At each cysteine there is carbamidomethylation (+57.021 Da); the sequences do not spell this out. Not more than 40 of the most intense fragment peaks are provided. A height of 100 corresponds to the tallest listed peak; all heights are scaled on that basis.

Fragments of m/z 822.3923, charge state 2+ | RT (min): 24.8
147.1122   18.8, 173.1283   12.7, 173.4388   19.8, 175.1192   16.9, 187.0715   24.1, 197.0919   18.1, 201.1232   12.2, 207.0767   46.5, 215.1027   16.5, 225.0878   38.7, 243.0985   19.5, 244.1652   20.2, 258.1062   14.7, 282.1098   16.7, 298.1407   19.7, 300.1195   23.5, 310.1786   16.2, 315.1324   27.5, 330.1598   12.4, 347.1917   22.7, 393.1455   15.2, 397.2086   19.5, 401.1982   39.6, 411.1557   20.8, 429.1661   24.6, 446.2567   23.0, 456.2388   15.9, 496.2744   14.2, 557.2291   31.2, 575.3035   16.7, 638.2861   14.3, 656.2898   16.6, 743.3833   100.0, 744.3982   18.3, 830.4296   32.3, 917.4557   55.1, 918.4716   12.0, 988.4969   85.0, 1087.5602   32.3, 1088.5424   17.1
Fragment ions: 147.1122 y(1) | 347.1917 y(3) | 446.2567 y(4) | 575.3035 y(5) | 743.3833 y(7) | 830.4296 y(8) | 917.4557 y(9) | 988.4969 y(10) | 1087.5602 y(11) | 243.0985 b(2) | 300.1195 b(3) | 429.1661 b(4) | 557.2291 b(5) | 656.2898 b(6) | 330.1598 y(3)-NH3 | 225.0878 b(2)-H2O | 282.1098 b(3)-H2O | 411.1557 b(4)-H2O | 638.2861 b(6)-H2O | 215.1027 a(2) | 187.0715 int GE | 258.1062 int EQ | 298.1407 int PAE | 315.1324 int GEQ | 397.2086 int PAEV
Rank 1: [Acetyl]-EAGEQVASSPAEVAEK
Certainty: 70%

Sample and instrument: The sample was sourced from Mus musculus. Sample conditions: material: cerebral cortex; treatment: naive (no nerve injury); fraction: 5. Digestion: trypsin. Measured on Orbitrap Fusion (HCD).